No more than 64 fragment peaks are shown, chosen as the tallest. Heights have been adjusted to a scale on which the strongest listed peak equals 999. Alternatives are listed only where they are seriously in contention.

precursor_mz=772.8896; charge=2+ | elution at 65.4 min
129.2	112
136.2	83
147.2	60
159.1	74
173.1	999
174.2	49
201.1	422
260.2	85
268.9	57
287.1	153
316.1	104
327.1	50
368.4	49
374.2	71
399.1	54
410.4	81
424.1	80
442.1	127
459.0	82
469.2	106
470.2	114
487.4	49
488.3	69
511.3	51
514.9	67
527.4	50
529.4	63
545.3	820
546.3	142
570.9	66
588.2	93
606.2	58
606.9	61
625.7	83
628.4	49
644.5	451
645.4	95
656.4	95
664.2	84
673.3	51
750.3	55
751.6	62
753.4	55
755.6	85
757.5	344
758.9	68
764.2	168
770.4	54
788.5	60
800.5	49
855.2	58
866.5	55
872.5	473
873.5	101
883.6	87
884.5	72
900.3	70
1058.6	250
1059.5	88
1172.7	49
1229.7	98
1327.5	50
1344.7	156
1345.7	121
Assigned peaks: 147.2 is y1 +K, 260.2 is y2 +L, 374.2 is y3 +N, 488.3 is y4 +N, 545.3 is y5 +G, 644.5 is y6 +V, 757.5 is y7 +L, 872.5 is y8 +D, 1058.6 is y9 +W, 1172.7 is y10 +N, 1229.7 is y11 +G, 1344.7 is y12 +D, 201.1 is b2 +TV, 316.1 is b3 +D, 487.4 is b5 +GN, 673.3 is b6 +W, 788.5 is b7 +D, 129.2 is y1-H2O, 527.4 is y5-H2O, 469.2 is b5-H2O, 470.2 is b5-NH3, 656.4 is b6-NH3, 770.4 is b7-H2O, 883.6 is b8-H2O, 173.1 is a2, 764.2 is prec-H2O^2+, 159.1 is W immonium, 546.3 is y5 iso1, 873.5 is y8 iso1, 1059.5 is y9 iso1, 1345.7 is y12 iso1
Rank 1: TVDGNWDLVGNNLK (very high)
Chemical formula: C67H105N19O23
Theoretical neutral mass: 1543.7631 Da
Precursor mass error: +1.0 ppm
Cleavages seen: 12 of 13
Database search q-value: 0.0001
From protein: Catalase (katA, A0A1S1NVM4)
Protein's organism: Methylorubrum extorquens

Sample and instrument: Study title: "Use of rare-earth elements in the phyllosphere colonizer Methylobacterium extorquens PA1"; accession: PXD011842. The sample is from Methylorubrum extorquens PA1. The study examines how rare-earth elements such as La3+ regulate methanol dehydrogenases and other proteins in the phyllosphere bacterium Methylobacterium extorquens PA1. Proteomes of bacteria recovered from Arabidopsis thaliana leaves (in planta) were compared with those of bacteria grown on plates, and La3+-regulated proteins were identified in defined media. Sample conditions: strain: PA1; material: bacterial cells. The proteins underwent trypsin digestion. Mass spectrometer: Orbitrap Fusion. Fragmentation method: HCD. The fragment scans are low resolution (about ±0.5 m/z).